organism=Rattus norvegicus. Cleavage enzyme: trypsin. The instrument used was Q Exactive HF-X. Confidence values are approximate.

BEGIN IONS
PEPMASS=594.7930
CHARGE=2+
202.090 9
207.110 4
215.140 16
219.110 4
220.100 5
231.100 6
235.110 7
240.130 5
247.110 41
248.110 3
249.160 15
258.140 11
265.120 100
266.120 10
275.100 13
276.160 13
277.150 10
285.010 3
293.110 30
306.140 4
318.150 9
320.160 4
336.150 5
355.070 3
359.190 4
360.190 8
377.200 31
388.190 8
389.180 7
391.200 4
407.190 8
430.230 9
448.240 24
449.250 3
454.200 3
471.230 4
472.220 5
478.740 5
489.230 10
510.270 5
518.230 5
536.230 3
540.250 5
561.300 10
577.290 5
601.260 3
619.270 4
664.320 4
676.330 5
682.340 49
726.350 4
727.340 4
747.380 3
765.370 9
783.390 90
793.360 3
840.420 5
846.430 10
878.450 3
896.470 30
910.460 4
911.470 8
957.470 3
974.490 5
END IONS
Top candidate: EYITSFATEK
Confidence in the match: firm
Calculated monoisotopic mass: 1187.5710 Da | Precursor error: +0.4 ppm | Explained intensity: 64% | Bond coverage: 6 of 9 | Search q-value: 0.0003 | Protein: Flavin-containing monooxygenase 3 (Fmo3, Q9EQ76) | Position in protein: 89-98 | Organism: Rattus norvegicus | Order not shown by the fragments: E1-Y2, S5-F6, E9-K10
Peak annotations: 265.120 [a2], 783.390 [y7], 682.340 [y6], 377.200 [y3], 293.110 [b2], 896.470 [y8], 448.240 [y4], 215.140 [int IT], 276.160 [y2], 275.100 [b2-H2O], 258.140 [y2-H2O], 489.230 [b4-H2O], 765.370 [y7-H2O], 430.230 [y4-H2O], 407.190 [int TSFA], 388.190 [b3-H2O], 577.290 [y5-H2O], 320.160 [int FAT], 664.320 [y6-H2O], 359.190 [y3-H2O], 878.450 [y8-H2O]